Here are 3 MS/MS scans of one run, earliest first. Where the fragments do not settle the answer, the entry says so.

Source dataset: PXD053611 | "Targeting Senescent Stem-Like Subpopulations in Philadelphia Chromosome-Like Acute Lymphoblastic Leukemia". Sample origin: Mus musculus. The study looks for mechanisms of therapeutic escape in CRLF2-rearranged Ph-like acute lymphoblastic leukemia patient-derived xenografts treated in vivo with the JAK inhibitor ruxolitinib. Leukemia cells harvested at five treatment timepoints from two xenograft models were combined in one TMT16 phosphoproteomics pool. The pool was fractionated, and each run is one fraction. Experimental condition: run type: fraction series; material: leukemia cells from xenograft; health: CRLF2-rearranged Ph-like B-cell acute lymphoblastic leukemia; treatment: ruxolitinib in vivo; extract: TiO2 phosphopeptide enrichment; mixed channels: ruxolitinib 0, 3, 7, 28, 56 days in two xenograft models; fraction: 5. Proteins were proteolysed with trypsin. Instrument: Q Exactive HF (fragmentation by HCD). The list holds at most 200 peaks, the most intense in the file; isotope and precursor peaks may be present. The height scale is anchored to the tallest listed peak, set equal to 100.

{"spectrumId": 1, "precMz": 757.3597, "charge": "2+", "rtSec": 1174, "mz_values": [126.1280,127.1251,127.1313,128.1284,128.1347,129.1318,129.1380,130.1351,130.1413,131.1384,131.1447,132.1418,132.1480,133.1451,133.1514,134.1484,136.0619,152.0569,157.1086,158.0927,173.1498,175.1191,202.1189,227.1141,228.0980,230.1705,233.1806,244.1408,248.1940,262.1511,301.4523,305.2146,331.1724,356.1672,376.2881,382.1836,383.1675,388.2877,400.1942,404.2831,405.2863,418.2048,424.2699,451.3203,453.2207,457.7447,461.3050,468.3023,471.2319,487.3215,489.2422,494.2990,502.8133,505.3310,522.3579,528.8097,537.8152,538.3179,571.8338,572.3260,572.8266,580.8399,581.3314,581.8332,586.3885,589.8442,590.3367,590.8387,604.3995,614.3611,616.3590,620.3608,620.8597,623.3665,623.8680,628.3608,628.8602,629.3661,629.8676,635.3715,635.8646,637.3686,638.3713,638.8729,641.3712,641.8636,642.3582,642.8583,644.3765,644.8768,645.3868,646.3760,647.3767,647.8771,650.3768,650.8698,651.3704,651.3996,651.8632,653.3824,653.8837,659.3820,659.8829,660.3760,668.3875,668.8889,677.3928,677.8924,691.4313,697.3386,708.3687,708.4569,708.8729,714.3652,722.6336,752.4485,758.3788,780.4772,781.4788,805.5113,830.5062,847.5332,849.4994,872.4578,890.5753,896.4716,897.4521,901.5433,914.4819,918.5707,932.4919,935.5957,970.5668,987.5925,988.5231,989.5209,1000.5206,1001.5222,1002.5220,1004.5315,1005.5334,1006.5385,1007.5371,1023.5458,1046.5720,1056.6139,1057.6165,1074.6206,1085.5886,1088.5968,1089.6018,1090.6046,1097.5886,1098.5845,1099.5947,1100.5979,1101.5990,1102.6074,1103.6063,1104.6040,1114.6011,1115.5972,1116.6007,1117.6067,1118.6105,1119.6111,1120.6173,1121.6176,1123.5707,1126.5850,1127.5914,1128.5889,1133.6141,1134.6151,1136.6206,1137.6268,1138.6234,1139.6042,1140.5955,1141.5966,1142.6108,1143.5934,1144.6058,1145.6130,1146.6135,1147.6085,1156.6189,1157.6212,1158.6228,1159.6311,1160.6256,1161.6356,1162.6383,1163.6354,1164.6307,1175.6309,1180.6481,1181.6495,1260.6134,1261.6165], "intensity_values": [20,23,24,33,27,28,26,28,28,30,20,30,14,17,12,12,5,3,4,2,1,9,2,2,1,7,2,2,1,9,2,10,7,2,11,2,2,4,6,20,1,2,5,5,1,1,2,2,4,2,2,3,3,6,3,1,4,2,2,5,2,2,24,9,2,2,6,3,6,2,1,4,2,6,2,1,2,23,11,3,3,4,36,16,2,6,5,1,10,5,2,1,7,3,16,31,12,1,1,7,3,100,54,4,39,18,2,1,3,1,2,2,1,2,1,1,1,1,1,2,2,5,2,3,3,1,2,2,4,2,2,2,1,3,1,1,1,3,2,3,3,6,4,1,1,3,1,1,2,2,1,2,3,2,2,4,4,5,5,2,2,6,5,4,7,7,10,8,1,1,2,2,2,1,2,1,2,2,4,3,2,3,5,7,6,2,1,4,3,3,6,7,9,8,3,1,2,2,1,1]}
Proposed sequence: (tmtpro)-VTVSRAS(ph)S(ph)SR, 65% / (tmtpro)-VTVSRAS(ph)SS(ph)R, 30%
These differ only in where the modification sits.
Organism: Mus musculus
Assignments under the best match: 128.1284: reporter ion, 132.1418: reporter ion, 131.1384: reporter ion, 129.1318: reporter ion, 130.1351: reporter ion, 130.1413: reporter ion, 128.1347: reporter ion, 129.1380: reporter ion, 127.1313: reporter ion, 127.1251: reporter ion, 131.1447: reporter ion, 126.1280: reporter ion, 404.2831: b1, 133.1451: reporter ion, 132.1480: reporter ion, 134.1484: reporter ion, 133.1514: reporter ion, 376.2881: a1, 305.2146: cleaved tag, 262.1511: y2, 175.1191: y1, 331.1724: y3-H3PO4, 505.3310: b2, 604.3995: b3, 424.2699: b5 2+, 847.5332: b5, 157.1086: y1-H2O, 987.5925: b7-H3PO4, 494.2990: b7-H3PO4 2+, 691.4313: b4, 890.5753: a6, 487.3215: b2-H2O, 158.0927: y1-NH3, 708.3687: p-H3PO4 2+, 586.3885: b3-H2O, 830.5062: b5-NH3, 244.1408: y2-H2O, 918.5707: b6, 901.5433: b6-NH3, 708.8729: p-H3PO4 2+ isotope, 405.2863: b1 isotope

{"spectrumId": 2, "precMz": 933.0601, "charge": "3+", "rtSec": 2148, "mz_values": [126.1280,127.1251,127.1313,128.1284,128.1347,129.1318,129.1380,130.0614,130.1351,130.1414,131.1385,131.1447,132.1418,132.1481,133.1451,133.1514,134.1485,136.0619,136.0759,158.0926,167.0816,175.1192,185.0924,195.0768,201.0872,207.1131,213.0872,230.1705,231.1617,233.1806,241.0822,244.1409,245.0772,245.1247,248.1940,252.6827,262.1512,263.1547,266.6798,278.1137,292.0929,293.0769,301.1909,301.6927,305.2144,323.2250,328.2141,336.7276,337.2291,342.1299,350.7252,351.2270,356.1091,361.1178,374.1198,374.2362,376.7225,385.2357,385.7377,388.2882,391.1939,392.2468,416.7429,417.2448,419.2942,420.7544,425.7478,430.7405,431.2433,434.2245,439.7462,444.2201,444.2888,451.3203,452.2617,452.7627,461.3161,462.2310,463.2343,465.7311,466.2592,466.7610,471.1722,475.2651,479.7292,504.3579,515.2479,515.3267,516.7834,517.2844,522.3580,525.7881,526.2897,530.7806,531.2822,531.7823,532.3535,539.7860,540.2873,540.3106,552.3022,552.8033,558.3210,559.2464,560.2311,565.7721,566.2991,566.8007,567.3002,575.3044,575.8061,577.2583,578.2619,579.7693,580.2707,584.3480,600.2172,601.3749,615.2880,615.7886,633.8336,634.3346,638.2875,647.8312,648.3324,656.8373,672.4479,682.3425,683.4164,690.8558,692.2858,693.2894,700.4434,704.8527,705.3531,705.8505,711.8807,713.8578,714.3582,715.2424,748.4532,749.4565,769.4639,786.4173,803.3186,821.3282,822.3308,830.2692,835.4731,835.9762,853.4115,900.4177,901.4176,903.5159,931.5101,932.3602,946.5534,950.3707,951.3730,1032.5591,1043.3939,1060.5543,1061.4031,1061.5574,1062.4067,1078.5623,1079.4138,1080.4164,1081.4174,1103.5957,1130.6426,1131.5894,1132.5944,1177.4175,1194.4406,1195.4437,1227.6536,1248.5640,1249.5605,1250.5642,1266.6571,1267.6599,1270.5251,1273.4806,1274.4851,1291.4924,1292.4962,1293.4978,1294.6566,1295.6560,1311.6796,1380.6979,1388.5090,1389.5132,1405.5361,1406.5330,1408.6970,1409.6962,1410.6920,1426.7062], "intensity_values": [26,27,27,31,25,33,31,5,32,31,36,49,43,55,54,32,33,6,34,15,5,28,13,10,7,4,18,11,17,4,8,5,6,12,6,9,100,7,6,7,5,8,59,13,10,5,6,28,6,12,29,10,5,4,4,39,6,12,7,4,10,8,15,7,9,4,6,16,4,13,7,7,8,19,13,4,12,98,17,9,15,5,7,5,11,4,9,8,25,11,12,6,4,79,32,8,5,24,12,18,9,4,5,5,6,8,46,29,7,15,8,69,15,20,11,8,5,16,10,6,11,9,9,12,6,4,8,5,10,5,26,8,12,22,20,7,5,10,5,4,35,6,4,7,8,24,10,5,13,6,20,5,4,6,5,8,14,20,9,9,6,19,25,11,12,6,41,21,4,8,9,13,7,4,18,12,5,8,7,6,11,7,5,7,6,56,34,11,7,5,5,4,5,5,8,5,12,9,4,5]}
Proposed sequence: (tmtpro)-RAS(ph)VC(cam)AEAYNPDEEEDDAESR, 99%
Intensity explained: 72%
Organism: Mus musculus
Assignments: 262.1512: y2, 462.2310: y4, 530.7806: b7-H3PO4 2+, 577.2583: y5, 301.1909: b3-H3PO4 2+, 1291.4924: y11, 132.1481: reporter ion, 133.1451: reporter ion, 131.1447: reporter ion, 566.2991: b8-H3PO4 2+, 132.1418: reporter ion, 1079.4138: y9, 131.1385: reporter ion, 136.0759: immonium Y, 1292.4962: y11 isotope, 129.1318: reporter ion, 134.1485: reporter ion, 130.1351: reporter ion, 531.2822: b7-H3PO4 2+ isotope, 133.1514: reporter ion, 130.1414: reporter ion, 128.1284: reporter ion, 129.1380: reporter ion, 566.8007: b8-H3PO4 2+ isotope, 350.7252: b4-H3PO4 2+, 175.1192: y1, 127.1313: reporter ion, 127.1251: reporter ion, 126.1280: reporter ion, 692.2858: y6, 128.1347: reporter ion, 1061.4031: y9-H2O, 821.3282: y7, 704.8527: b10-H3PO4 2+, 1080.4164: y9 isotope, 579.7693: b7 2+, 705.3531: b10-H3PO4 2+ isotope, 950.3707: y8, 1060.5543: b7-H3PO4, 1194.4406: y10, 213.0872: internal-PD, 463.2343: y4 isotope, 231.1617: b1 2+, 430.7405: b5-H3PO4 2+, 601.3749: b3-H3PO4, 578.2619: y5 isotope, 158.0926: y1-NH3, 466.2592: b6-H3PO4 2+, 301.6927: b3-H3PO4 2+ isotope, 185.0924: internal-PD-CO, 1131.5894: b8-H3PO4, 1062.4067: y9-H2O isotope, 1408.6970: b10-H3PO4, 1195.4437: y10 isotope, 461.3161: b1, 245.1247: y2-NH3, 647.8312: b9-H3PO4 2+, 342.1299: internal-PDE, 700.4434: b4-H3PO4, 479.7292: b5 2+, 1061.5574: b7-H3PO4 isotope, 580.2707: b7 2+ isotope, 1293.4978: y11 2nd isotope, 305.2144: cleaved tag, 351.2270: b4-H3PO4 2+ isotope, 822.3308: y7 isotope, 391.1939: y3, 615.2880: b8 2+, 951.3730: y8 isotope, 515.2479: b6 2+, 1409.6962: b10-H3PO4 isotope, 531.7823: b7-H3PO4 2+ 2nd isotope, 803.3186: y7-H2O, 693.2894: y6 isotope, 1405.5361: y12, 515.3267: b2-NH3, 471.1722: internal-PDEE, 1294.6566: b9-H3PO4, 1273.4806: y11-H2O, 263.1547: y2 isotope, 278.1137: internal-YN, 567.3002: b8-H3PO4 2+ 2nd isotope, 1132.5944: b8-H3PO4 isotope, 444.2201: y4-H2O, 705.8505: b10-H3PO4 2+ 2nd isotope, 201.0872: internal-AE, 266.6798: b2 2+, 1274.4851: y11-H2O isotope, 648.3324: b9-H3PO4 2+ isotope, 560.2311: y5-NH3, 245.0772: internal-DE, 615.7886: b8 2+ isotope, 1295.6560: b9-H3PO4 isotope, 1388.5090: y12-NH3, 244.1409: y2-H2O, 600.2172: internal-PDEEE, 466.7610: b6-H3PO4 2+ isotope, 559.2464: y5-H2O, 356.1091: internal-DEE-H2O, 1389.5132: y12-NH3 isotope, 532.3535: b2, 1406.5330: y12 isotope, 431.2433: b5-H3PO4 2+ isotope, 361.1178: internal-C(cam)AE, 374.1198: internal-DEE, 1081.4174: y9 2nd isotope, 504.3579: a2, 1177.4175: y10-NH3, 715.2424: internal-PDEEED, 1410.6920: b10-H3PO4 2nd isotope

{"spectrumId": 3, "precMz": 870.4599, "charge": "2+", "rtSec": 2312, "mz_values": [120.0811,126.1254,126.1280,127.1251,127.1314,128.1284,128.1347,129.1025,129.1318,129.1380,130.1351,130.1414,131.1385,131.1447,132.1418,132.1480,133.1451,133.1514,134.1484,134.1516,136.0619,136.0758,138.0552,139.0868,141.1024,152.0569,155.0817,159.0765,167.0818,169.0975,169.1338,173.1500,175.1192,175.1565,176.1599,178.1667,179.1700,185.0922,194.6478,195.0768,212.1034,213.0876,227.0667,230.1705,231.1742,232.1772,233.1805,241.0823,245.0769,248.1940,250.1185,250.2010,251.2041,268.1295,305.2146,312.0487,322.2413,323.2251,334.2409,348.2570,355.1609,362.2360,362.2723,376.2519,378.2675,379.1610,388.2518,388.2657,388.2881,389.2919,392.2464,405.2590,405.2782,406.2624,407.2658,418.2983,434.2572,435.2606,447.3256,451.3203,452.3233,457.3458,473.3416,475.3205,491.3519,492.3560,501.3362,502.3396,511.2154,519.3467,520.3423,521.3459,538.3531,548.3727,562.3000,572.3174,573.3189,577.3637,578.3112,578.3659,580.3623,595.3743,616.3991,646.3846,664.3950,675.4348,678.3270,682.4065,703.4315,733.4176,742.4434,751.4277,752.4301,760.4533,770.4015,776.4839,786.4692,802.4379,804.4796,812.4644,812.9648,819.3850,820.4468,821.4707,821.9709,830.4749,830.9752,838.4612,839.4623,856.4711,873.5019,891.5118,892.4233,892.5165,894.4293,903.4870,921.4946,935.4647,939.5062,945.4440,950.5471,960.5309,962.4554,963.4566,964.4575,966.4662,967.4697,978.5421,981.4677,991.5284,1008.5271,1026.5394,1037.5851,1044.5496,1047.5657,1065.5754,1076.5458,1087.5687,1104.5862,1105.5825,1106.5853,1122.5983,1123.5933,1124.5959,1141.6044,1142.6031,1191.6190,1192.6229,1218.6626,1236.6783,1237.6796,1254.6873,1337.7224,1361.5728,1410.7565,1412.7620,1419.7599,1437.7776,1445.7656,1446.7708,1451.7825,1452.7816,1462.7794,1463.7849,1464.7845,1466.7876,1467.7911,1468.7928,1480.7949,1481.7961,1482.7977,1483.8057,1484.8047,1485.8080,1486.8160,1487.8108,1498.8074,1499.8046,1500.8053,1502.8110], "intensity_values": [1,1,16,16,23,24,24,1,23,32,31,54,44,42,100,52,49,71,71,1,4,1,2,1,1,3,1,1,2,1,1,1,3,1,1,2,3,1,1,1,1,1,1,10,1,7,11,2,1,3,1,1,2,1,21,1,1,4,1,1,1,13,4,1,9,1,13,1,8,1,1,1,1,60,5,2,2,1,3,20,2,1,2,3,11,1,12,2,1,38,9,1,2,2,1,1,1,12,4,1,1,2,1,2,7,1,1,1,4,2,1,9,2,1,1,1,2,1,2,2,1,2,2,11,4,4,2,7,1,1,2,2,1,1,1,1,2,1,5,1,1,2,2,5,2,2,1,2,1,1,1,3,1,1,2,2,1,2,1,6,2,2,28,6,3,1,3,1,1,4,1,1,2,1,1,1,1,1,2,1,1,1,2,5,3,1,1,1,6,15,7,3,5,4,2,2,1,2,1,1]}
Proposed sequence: (tmtpro)-TLPSTSSSGS(ph)K(tmtpro), 95%
Intensity explained: 77%
Organism: Mus musculus
Assignments: 132.1418: reporter ion, 134.1484: reporter ion, 133.1514: reporter ion, 406.2624: b1, 130.1414: reporter ion, 132.1480: reporter ion, 133.1451: reporter ion, 131.1385: reporter ion, 131.1447: reporter ion, 519.3467: b2, 129.1380: reporter ion, 130.1351: reporter ion, 1123.5933: y9-H3PO4, 128.1284: reporter ion, 128.1347: reporter ion, 127.1314: reporter ion, 129.1318: reporter ion, 305.2146: cleaved tag, 451.3203: y1, 127.1251: reporter ion, 126.1280: reporter ion, 501.3362: b2-H2O, 577.3637: y3-H3PO4, 821.4707: p-H3PO4 2+, 491.3519: a2, 751.4277: y5-H3PO4, 378.2675: a1, 520.3423: y2-H3PO4, 664.3950: y4-H3PO4, 838.4612: y6-H3PO4, 1124.5959: y9-H3PO4 isotope, 939.5062: y7-H3PO4, 407.2658: b1 isotope, 1236.6783: y10-H3PO4, 821.9709: p-H3PO4 2+ isotope, 703.4315: b4, 1026.5394: y8-H3PO4, 1191.6190: b10-H3PO4, 167.0818: internal-PS-H2O, 1065.5754: b8, 1122.5983: b9, 502.3396: b2-H2O isotope, 891.5118: b6, 804.4796: b5, 452.3233: y1 isotope, 960.5309: b7-H2O, 978.5421: b7, 752.4301: y5-H3PO4 isotope, 1047.5657: b8-H2O, 786.4692: b5-H2O, 873.5019: b6-H2O, 839.4623: y6-H3PO4 isotope, 1237.6796: y10-H3PO4 isotope, 578.3659: y3-H3PO4 isotope, 616.3991: b3, 185.0922: internal-PS, 675.4348: a4, 492.3560: a2 isotope, 562.3000: y9-H3PO4 2+, 1104.5862: b9-H2O, 776.4839: a5, 134.1516: reporter ion, 950.5471: a7, 1192.6229: b10-H3PO4 isotope, 521.3459: y2-H3PO4 isotope, 892.5165: b6 isotope, 1037.5851: a8, 126.1254: reporter ion